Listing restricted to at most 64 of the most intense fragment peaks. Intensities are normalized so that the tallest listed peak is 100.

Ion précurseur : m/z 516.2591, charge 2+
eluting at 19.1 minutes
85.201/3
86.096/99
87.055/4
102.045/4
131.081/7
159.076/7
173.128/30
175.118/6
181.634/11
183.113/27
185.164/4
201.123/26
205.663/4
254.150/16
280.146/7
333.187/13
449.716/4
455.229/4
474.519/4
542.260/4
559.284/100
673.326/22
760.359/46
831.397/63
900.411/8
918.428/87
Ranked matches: {"ISASNPEGTR": "99%"}
PTMs: none
Elemental formula: C41H70N14O17
Monoisotopic mass: 1030.5043 Da
Intensity explained: 94%
Cleavages seen: 7 of 9
Neutral mass: 1030.504 Da
Fragment ions: {"86.096": "imm L/I", "87.055": "imm N", "131.081": "internal SA-CO", "159.076": "internal SA", "173.128": "a2", "175.118": "y1", "183.113": "b2-H2O", "201.123": "b2", "254.150": "b3-H2O", "280.146": "y5^2", "333.187": "y3", "455.229": "b5-H2O", "542.260": "y5-NH3", "559.284": "y5", "673.326": "y6", "760.359": "y7", "831.397": "y8", "900.411": "y9-H2O", "918.428": "y9"}

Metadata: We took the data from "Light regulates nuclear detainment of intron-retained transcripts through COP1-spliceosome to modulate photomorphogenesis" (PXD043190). Taxon: Arabidopsis thaliana. Sample details: genotype: DCS1 overexpression (YFP tag); treatment: immunoprecipitation bait DCS1 (YFP tag). The protein sample was treated with trypsin for digestion. MS2 spectra: HCD, acquired on Orbitrap Fusion.